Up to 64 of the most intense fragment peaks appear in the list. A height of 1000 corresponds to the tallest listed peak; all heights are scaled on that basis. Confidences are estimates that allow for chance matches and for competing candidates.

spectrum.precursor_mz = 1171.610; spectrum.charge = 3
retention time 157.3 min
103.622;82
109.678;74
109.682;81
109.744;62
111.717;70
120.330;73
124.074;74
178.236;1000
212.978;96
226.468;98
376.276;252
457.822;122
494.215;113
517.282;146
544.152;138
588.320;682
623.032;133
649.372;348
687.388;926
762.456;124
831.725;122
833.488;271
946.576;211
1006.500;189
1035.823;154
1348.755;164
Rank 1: (tmt)-SEAAVPPWVDSNDEETIQQQILALSADK(tmt) (0.90)
Bond coverage: 8 of 27
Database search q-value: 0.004
Protein: BSD domain-containing protein (SYAP1, A0ABI7W1V5)
Species: Felis catus
Precursor neutral mass: 3511.808 Da
Order not shown by the fragments: S1-A3, P6-I21, S25-D27
Assigned peaks:
y1	376.276
b3	517.282
b4	588.320
y4	649.372
b5	687.388
y5	762.456
y6	833.488
y7	946.576

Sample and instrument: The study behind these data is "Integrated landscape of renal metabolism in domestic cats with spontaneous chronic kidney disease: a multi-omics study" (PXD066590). Organism: Felis catus. Experimental condition: material: kidney cortex. The peptides come from proteins digested with trypsin. The mass spectrometer was Orbitrap Fusion Lumos.